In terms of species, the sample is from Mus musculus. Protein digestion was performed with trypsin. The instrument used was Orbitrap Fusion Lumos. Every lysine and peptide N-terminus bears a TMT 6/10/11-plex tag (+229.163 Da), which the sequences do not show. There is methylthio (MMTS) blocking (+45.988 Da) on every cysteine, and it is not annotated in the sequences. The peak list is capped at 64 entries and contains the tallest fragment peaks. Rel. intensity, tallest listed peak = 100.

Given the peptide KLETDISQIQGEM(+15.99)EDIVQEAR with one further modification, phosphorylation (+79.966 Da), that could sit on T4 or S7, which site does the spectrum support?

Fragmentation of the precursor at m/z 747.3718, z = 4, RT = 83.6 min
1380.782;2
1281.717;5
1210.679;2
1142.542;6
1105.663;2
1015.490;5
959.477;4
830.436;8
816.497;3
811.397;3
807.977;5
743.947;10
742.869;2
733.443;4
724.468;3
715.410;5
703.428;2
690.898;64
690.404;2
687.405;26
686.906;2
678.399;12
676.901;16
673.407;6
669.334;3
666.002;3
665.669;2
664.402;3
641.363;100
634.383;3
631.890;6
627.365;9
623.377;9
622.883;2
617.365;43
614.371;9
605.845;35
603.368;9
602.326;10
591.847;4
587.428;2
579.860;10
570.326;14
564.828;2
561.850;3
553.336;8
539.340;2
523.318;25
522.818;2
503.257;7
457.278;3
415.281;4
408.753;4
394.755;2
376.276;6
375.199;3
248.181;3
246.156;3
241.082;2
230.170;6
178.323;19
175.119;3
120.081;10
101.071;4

Take b5++ at 523.318 and b6++ at 579.860: this evidence fits S7 and not T4. The modification resides on S7; written in full, KLETDIS(+79.97)QIQGEM(+15.99)EDIVQEAR.

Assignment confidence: good, 90%
Assignments: 523.318 -> b5++, 678.399 -> b8-H3PO4++, 579.860 -> b6++, 602.326 -> y5, 614.371 -> b7-H3PO4++, 830.436 -> y7, 503.257 -> y4, 230.170 -> tag ion, 715.410 -> y6, 959.477 -> y8, 415.281 -> b3++, 101.071 -> imm(Q), 246.156 -> y2, 375.199 -> y3, 175.119 -> y1, 587.428 -> b1, 742.869 -> prec-H2O++++